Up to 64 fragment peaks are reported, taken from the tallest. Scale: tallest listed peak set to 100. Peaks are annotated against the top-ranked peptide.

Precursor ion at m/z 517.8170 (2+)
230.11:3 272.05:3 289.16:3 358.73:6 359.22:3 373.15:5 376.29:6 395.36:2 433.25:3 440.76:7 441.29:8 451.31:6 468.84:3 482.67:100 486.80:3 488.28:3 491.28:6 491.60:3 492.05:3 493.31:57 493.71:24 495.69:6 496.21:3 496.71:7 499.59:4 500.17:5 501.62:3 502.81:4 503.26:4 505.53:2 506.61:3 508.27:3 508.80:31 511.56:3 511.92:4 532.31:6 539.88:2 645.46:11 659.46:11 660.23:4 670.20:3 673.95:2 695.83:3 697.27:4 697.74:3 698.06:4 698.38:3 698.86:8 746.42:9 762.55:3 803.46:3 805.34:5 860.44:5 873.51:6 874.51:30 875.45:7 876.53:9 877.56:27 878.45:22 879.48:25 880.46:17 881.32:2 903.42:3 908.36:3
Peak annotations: {"y3": 289.16, "y5": 503.26, "y7": 659.46, "b1": 376.29, "b2": 433.25, "b3": 532.31, "b4": 645.46, "b5": 746.42, "b6": 803.46, "precursor-H2O^2+": 508.80}
Candidate: (tmtpro)-AGVLTGGR (prob. 90%)
Modifications: a TMTpro tag on the N-terminus
Elemental formula: C38[13C]7H80N12[15N]2O13
Precursor error: -1.0 ppm
Intensity explained: 15%
Cleavages seen: 6 of 7
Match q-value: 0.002
Source protein: NADH-quinone oxidoreductase (KY5_4713, A0A291QDF5)
Position in protein: 333-340
Neutral mass: 1033.619 Da
Residues the ladder does not order: G7-R8

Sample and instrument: The analysed material came from Streptomyces formicae. Recorded for this sample: material: whole-cell biomass; medium: SFM agar; time: 5 days growth. Peptides were produced with trypsin as the protease. Data were collected with CID fragmentation on Orbitrap Eclipse. MS2 resolution: low (0.5 m/z tolerance).